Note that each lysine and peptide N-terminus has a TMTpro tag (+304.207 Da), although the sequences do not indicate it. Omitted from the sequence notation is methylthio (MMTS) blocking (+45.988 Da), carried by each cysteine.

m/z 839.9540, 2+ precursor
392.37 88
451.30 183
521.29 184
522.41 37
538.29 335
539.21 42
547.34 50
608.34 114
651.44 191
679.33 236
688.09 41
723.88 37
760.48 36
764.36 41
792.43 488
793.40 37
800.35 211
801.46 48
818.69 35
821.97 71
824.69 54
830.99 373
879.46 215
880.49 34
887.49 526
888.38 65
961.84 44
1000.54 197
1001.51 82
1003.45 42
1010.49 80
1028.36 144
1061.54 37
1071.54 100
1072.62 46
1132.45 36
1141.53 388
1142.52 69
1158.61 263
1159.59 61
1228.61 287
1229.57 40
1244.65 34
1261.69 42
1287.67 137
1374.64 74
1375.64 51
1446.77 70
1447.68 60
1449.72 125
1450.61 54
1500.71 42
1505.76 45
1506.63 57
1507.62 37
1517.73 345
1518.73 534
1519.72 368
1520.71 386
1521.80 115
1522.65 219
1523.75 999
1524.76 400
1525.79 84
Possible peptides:
1) SESALSCLSK (high, 99%)
Modified residues: only the fixed ones
Elemental formula: C58[13C]14H125N13[15N]4O23S2
Calculated monoisotopic mass: 1677.8927 Da
Precursor mass error: +0.5 ppm
Share of listed intensity explained: 54%
Source protein: ATP-dependent RNA helicase DDX24 (DDX24, Q9GZR7)
Position in protein: 826-835
Interpreted peaks: 392.37 = b1; 451.30 = y1; 521.29 = b2; 522.41 = b2 M+1; 538.29 = y2; 539.21 = y2 M+1; 608.34 = b3; 651.44 = y3; 679.33 = b4; 764.36 = a5; 792.43 = b5; 793.40 = b5 M+1; 800.35 = y4; 801.46 = y4 M+1; 830.99 = p-H2O++; 879.46 = b6; 880.49 = b6 M+1; 887.49 = y5; 888.38 = y5 M+1; 1000.54 = y6; 1001.51 = y6 M+1; 1010.49 = b7-H2O; 1028.36 = b7; 1071.54 = y7; 1072.62 = y7 M+1; 1141.53 = b8; 1142.52 = b8 M+1; 1158.61 = y8; 1159.59 = y8 M+1; 1228.61 = b9; 1229.57 = b9 M+1; 1287.67 = y9

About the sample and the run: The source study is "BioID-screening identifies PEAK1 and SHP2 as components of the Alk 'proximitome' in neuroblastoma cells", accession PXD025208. Taxon: Homo sapiens. Proteolysis: trypsin. Fragment spectra were generated by CID and measured on Orbitrap Fusion Lumos. Fragment m/z values are accurate only to about 0.5.